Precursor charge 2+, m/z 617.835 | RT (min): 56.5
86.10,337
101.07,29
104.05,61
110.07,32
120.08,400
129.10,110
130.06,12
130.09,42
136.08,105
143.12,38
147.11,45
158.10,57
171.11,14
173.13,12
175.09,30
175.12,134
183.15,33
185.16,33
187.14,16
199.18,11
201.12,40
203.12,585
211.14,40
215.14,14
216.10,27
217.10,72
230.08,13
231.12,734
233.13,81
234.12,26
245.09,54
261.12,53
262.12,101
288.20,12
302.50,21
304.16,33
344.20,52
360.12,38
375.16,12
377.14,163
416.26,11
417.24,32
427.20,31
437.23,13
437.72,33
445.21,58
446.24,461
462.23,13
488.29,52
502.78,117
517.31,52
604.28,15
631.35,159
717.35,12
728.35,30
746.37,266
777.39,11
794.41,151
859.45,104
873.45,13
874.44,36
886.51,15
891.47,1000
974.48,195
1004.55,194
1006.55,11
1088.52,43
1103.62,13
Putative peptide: MVLPYNTQIR
Estimated confidence: almost certain
Alternatives: -
Chemical formula: C55H91N15O15S; Matched intensity: 66%; Source protein: Cytochrome c oxidase subunit 2 (cox2, B5T2Z0); Location: 138-147; Order not fixed by the main ion series: none
Identified fragments: 891.47: y7, 231.12: b2, 203.12: a2, 446.24: y7²⁺, 86.10: Imm-L/I, 1004.55: y8, 631.35: y5, 794.41: y6, 175.12: y1, 502.78: y8²⁺, 136.08: Imm-Y, 233.13: internal-PY-CO, 104.05: Imm-M, 261.12: internal-PY, 517.31: y4, 344.20: b3, 211.14: internal-LP, 874.44: y7-NH3, 183.15: internal-LP-CO, 437.72: y7-NH3²⁺, 101.07: Imm-Q, 216.10: internal-NT, 1103.62: y9, 437.23: y7-H2O²⁺, 873.45: y7-H2O, 288.20: y2, 375.16: internal-PYN, 416.26: y3, 777.39: y6-NH3
Likely interfering peptide: FNDIEEAIER (2+), giving 262.12: b2, 304.16: y2, 377.14: b3, 417.24: y3, 746.37: y6, 859.45: y7, 974.48: y8, 1088.52: y9

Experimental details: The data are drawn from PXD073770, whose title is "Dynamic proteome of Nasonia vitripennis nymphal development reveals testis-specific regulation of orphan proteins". The sample was prepared from Nasonia vitripennis. Digestion: trypsin. Note that the instrument was Q Exactive HF.